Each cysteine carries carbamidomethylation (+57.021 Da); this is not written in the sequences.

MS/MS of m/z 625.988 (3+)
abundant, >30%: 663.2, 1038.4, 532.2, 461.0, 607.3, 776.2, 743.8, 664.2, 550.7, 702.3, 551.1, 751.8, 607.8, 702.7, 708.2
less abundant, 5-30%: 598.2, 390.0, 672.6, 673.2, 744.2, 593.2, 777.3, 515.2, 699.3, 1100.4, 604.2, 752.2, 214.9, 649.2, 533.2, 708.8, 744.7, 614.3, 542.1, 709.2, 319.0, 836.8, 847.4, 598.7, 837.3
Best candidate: KATSVGEINEAIMAAAN[Deamidated]GK
Reliability: firm, 98%
Theoretical neutral mass: 1874.9408 Da | Matched intensity: 62% | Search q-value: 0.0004
Peak annotations: 319.0 y3, 390.0 y4, 461.0 y5, 515.2 b10++, 532.2 y6, 533.2 y6 isotope, 542.1 b11-NH3++ or b11-H2O++, 550.7 b11++, 593.2 y12-H2O++, 598.2 b12-H2O++, 607.3 b12++, 663.2 y7, 664.2 y7 isotope, 672.6 b13++, 673.2 b7, 699.3 b14-H2O++, 708.2 b14++, 743.8 b15++, 776.2 y8, 777.3 y8 isotope, 836.8 b17++, 847.4 y9, 1100.4 b11

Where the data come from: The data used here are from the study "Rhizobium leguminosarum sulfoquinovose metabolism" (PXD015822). The sample was sourced from Rhizobium cf. leguminosarum. Experimental condition: material: whole cell lysate; treatment: sulfoquinovose. enzyme=trypsin. Setup: LTQ Orbitrap Elite, CID. Fragment masses are of low resolution, good to about 0.5 m/z.